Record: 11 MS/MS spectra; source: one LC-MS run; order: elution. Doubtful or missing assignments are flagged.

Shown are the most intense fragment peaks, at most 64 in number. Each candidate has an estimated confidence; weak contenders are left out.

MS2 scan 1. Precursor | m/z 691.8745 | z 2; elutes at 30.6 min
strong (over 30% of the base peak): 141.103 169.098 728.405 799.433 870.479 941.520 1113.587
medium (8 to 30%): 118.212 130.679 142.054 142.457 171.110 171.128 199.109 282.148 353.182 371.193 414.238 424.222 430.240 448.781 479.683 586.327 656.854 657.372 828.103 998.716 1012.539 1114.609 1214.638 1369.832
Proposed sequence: APTTAAAAAAGVSSTK[Label:13C(6)15N(2)], probability 99%
Modifications: a heavy SILAC label on K16; Bond coverage: 10 of 15; Species: Homo sapiens; Residues whose order the peaks leave open: A1-P2, G11-V12, S13-K16
Peaks accounted for:
941.520 → y11
870.479 → y10
799.433 → y9
728.405 → y8
1113.587 → y13
169.098 → b2
141.103 → a2
371.193 → b4
1012.539 → y12
430.240 → y4
586.327 → y6
1214.638 → y14
353.182 → b4-H2O
657.372 → y7
199.109 → internal-PT
424.222 → b5-H2O

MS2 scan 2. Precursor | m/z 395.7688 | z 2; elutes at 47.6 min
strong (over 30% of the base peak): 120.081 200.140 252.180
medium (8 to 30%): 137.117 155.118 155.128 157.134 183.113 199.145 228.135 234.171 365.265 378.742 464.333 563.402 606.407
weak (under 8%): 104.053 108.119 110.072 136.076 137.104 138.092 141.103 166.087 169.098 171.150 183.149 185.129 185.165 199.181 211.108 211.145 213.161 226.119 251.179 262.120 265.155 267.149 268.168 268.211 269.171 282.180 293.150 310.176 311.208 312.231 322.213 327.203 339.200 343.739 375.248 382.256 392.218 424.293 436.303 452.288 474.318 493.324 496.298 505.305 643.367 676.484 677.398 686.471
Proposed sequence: NLVVIPK[Label:13C(6)15N(2)], probability 99%
Modifications: a heavy SILAC label on K7; Bond coverage: 6 of 6; Species: Homo sapiens; Residues whose order the peaks leave open: none
Peaks accounted for:
252.180 → y2
200.140 → a2
563.402 → y5
464.333 → y4
137.117 → y1-H2O
228.135 → b2
365.265 → y3
234.171 → y2-H2O
199.145 → internal-VV
155.128 → y1
327.203 → b3
185.165 → internal-LV-CO
171.150 → internal-VV-CO
213.161 → internal-LV
312.231 → internal-LVV
211.108 → b2-NH3
676.484 → y6
310.176 → b3-NH3
211.145 → internal-IP
183.149 → internal-IP-CO

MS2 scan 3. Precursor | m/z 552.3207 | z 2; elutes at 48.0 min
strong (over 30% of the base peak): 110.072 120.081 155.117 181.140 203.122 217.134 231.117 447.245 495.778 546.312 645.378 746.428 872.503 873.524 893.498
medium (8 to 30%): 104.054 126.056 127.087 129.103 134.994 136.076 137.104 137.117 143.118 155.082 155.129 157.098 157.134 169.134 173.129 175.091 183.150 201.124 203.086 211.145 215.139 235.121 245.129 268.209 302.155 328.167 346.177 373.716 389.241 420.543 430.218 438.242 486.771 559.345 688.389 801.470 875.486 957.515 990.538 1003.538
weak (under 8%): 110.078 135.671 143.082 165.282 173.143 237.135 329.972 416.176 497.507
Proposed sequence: LPFTVVHER[Label:13C(6)], probability 99%
Modifications: a heavy SILAC label on R9; Bond coverage: 7 of 8; Species: Homo sapiens; Residues whose order the peaks leave open: H7-E8
Peaks accounted for:
746.428 → y6
893.498 → y7
495.778 → y8 2+
217.134 → internal-PF-CO
110.072 → Imm-H
120.081 → Imm-F
546.312 → y4
645.378 → y5
447.245 → y3
181.140 → y1
183.150 → a2
486.771 → y8-H2O 2+
211.145 → b2
245.129 → internal-PF
173.129 → internal-TV-CO
201.124 → internal-TV
346.177 → internal-PFT
373.716 → y6 2+
438.242 → y7-H2O 2+
328.167 → internal-PFT-H2O
875.486 → y7-H2O
430.218 → y3-NH3
237.135 → internal-VH

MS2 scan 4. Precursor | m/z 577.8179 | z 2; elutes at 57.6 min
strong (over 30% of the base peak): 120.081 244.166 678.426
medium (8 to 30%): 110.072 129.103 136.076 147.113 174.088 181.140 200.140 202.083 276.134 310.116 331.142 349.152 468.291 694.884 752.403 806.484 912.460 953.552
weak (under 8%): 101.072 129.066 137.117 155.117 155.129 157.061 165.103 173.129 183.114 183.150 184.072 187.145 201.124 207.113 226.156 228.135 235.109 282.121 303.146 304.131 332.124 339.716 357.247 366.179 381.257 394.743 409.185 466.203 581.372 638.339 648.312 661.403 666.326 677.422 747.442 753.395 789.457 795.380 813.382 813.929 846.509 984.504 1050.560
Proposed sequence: NSFQPISSLR[Label:13C(6)], probability 99%
Modifications: a heavy SILAC label on R10; Bond coverage: 7 of 9; Species: Homo sapiens; Residues whose order the peaks leave open: N1-S2, S8-L9
Peaks accounted for:
678.426 → y6
120.081 → Imm-F
806.484 → y7
349.152 → b3
202.083 → b2
174.088 → a2
953.552 → y8
181.140 → y1
331.142 → b3-H2O
468.291 → y4
276.134 → internal-FQ
101.072 → Imm-Q
789.457 → y7-NH3
207.113 → internal-SF-CO
394.743 → y7-H2O 2+
183.114 → internal-IS-H2O
201.124 → internal-IS
339.716 → y6 2+
235.109 → internal-SF
332.124 → b3-NH3
661.403 → y6-NH3
581.372 → y5
184.072 → b2-H2O
173.129 → internal-IS-CO
381.257 → y3

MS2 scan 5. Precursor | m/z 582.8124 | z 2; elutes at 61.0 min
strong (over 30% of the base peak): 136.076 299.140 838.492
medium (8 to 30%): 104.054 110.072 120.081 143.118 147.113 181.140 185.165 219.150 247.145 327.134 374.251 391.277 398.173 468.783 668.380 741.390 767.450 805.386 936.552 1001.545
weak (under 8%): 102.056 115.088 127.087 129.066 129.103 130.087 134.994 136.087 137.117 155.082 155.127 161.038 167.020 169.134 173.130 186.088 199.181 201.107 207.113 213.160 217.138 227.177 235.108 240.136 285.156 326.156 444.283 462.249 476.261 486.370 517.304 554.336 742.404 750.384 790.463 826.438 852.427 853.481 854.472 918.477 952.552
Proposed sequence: YYAVNYPLR[Label:13C(6)], probability 99%
Modifications: a heavy SILAC label on R9; Bond coverage: 7 of 8; Species: Homo sapiens; Residues whose order the peaks leave open: P7-L8
Peaks accounted for:
136.076 → Imm-Y
838.492 → y7
299.140 → a2
668.380 → y5
327.134 → b2
767.450 → y6
1001.545 → y8
181.140 → y1
391.277 → y3
374.251 → y3-NH3
398.173 → b3
207.113 → internal-YA-CO
235.108 → internal-YA
554.336 → y4
285.156 → internal-AVN

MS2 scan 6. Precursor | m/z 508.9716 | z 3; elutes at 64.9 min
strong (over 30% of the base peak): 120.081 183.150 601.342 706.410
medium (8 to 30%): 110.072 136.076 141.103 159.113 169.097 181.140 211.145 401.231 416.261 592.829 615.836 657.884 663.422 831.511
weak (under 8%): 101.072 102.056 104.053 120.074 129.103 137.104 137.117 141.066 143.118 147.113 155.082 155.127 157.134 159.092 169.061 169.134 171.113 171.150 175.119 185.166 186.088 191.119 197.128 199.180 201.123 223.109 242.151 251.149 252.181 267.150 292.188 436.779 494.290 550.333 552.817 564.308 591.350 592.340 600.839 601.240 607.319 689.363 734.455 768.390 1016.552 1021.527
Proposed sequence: IPLPAGYR[Label:13C(6)]EEIVR[Label:13C(6)], probability 80%
Peaks accounted for:
601.342 → y10 2+
706.410 → y12 2+
183.150 → a2
211.145 → b2
657.884 → y11 2+
136.076 → Imm-Y
401.231 → y10 3+
181.140 → y1
169.097 → internal-PA
592.829 → y10-NH3 2+
141.103 → internal-PA-CO
552.817 → y9 2+
102.056 → Imm-E
592.340 → y10-H2O 2+
1016.552 → y8-NH3

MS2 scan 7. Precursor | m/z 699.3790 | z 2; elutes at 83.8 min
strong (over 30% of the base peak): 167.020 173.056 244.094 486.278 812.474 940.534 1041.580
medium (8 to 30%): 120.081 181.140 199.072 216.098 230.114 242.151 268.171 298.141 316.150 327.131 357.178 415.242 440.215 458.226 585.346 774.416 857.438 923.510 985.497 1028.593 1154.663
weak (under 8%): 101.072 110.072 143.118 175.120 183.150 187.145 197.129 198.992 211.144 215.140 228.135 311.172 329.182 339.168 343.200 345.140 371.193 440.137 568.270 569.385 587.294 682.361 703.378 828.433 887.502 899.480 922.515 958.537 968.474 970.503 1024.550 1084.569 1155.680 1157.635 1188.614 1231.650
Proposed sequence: DGALTQLNVAFSR[Label:13C(6)], probability 99%
Modifications: a heavy SILAC label on R13; Bond coverage: 10 of 12; Species: Homo sapiens; Residues whose order the peaks leave open: D1-G2, L7-N8
Peaks accounted for:
244.094 → b3
1041.580 → y9
812.474 → y7
940.534 → y8
173.056 → b2
486.278 → y4
415.242 → y3
268.171 → y2
242.151 → internal-QL
181.140 → y1
216.098 → a3
230.114 → internal-TQ
585.346 → y5
357.178 → b4
440.215 → b5-H2O
1154.663 → y10
923.510 → y8-NH3
120.081 → Imm-F
458.226 → b5
215.140 → internal-LT
101.072 → Imm-Q
343.200 → internal-LTQ
682.361 → y6-NH3
568.270 → b6-H2O
197.129 → internal-LT-H2O
1024.550 → y9-NH3
187.145 → internal-LT-CO
228.135 → internal-LN
329.182 → a4
922.515 → y8-H2O
339.168 → b4-H2O

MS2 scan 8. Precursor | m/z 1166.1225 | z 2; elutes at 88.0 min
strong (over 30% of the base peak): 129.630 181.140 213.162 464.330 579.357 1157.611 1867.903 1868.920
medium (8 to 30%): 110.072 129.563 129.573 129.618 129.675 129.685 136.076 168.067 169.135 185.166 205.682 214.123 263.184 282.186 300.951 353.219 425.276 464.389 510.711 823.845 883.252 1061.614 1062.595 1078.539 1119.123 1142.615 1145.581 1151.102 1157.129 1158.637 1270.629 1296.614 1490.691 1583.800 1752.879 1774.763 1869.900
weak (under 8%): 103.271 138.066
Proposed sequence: VLVSLSAGGR[Label:13C(6)]DEGNYLDDALVR[Label:13C(6)], probability 60%
Peaks accounted for:
464.330 → y4
579.357 → y5
181.140 → y1
1868.920 → b18 isotope
213.162 → b2
1157.611 → parent-NH3 2+
1867.903 → b18
1752.879 → b17
185.166 → a2
1270.629 → y11
1061.614 → b11
136.076 → Imm-Y
1157.129 → parent-H2O 2+
263.184 → y2-NH3

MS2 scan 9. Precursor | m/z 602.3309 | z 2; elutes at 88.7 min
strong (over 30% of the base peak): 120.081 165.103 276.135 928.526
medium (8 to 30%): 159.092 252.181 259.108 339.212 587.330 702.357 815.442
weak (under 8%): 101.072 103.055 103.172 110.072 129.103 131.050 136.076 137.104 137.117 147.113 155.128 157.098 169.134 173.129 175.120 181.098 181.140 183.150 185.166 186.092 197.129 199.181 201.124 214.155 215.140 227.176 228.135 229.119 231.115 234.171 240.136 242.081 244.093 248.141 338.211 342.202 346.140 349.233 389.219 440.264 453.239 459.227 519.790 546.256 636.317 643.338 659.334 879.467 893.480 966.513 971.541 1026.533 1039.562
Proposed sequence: FQILDFTSPK[Label:13C(6)15N(2)], probability 99%
Modifications: a heavy SILAC label on K10; Bond coverage: 8 of 9; Species: Homo sapiens; Residues whose order the peaks leave open: F1-Q2
Peaks accounted for:
120.081 → Imm-F
276.135 → b2
928.526 → y8
815.442 → y7
252.181 → y2
259.108 → b2-NH3
702.357 → y6
339.212 → y3
587.330 → y5
1039.562 → y9-NH3
519.790 → y9-H2O 2+
389.219 → b3
155.128 → y1
440.264 → y4
201.124 → internal-LD-CO
137.117 → y1-H2O
199.181 → internal-IL-CO
234.171 → y2-H2O
342.202 → internal-ILD
248.141 → a2
229.119 → internal-LD
101.072 → Imm-Q
227.176 → internal-IL

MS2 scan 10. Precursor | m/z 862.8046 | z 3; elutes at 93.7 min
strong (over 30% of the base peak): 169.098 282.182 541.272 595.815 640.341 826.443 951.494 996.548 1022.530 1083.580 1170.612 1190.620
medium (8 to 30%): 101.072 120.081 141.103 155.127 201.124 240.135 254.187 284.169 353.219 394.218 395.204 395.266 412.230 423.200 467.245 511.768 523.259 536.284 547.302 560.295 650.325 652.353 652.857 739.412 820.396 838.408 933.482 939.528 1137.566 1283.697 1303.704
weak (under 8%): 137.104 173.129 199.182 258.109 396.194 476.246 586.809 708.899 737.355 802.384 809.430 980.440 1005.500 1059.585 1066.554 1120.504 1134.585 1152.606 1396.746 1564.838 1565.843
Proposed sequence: AVDHINSTIAPALISSGLSVVEQEK[Label:13C(6)15N(2)], probability 99%
Modifications: a heavy SILAC label on K25; Bond coverage: 21 of 24; Species: Homo sapiens; Residues whose order the peaks leave open: A1-H4
Peaks accounted for:
1022.530 → b10
1170.612 → y11
169.098 → internal-AP
826.443 → y7
282.182 → internal-IAP
640.341 → y5
541.272 → y4
996.548 → y9
951.494 → b9
1190.620 → b12
1083.580 → y10
595.815 → b12 2+
560.295 → b11 2+
511.768 → b10 2+
933.482 → b9-H2O
1303.704 → b13
739.412 → y6
1283.697 → y12
652.857 → b13 2+ isotope
240.135 → internal-APA
838.408 → b8
412.230 → y3
652.353 → b13 2+
820.396 → b8-H2O
939.528 → y8
141.103 → internal-AP-CO
395.204 → y3-NH3
201.124 → internal-IS
536.284 → b5
523.259 → y4-H2O
284.169 → y2
394.218 → y3-H2O
155.127 → y1
650.325 → b6
423.200 → b4
101.072 → Imm-Q
395.266 → internal-PALI
353.219 → internal-IAPA
467.245 → b9-H2O 2+
476.246 → b9 2+
586.809 → b12-H2O 2+
173.129 → internal-IS-CO
708.899 → b14 2+
737.355 → b7
1066.554 → y10-NH3
1152.606 → y11-H2O
258.109 → internal-EQ
1005.500 → b10-NH3

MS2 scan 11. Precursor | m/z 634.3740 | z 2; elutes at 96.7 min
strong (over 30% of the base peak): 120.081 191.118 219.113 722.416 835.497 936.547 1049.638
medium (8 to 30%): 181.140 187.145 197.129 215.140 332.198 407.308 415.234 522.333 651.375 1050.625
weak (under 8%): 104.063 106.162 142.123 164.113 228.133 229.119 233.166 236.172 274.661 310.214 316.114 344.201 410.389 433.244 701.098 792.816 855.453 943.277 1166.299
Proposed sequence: AFLTLAEDILR[Label:13C(6)], probability 99%
Modifications: a heavy SILAC label on R11; Bond coverage: 8 of 10; Species: Homo sapiens; Residues whose order the peaks leave open: A1-F2
Peaks accounted for:
936.547 → y8
191.118 → a2
722.416 → y6
219.113 → b2
120.081 → Imm-F
835.497 → y7
1049.638 → y9
651.375 → y5
181.140 → y1
187.145 → internal-LT-CO
407.308 → y3
215.140 → internal-LT
415.234 → b4-H2O
522.333 → y4
332.198 → b3
197.129 → internal-LT-H2O
433.244 → b4
316.114 → internal-AED
229.119 → internal-DI
164.113 → y1-NH3

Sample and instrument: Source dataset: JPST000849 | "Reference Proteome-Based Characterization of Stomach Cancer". Sample organism: Homo sapiens. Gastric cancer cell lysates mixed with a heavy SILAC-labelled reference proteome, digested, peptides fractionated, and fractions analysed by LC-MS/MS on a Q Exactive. Sample details: strain: SNU-16; material: cells; health: stomach cancer; fraction: fraction 6. Digestion protease: trypsin. Setup: Q Exactive, HCD.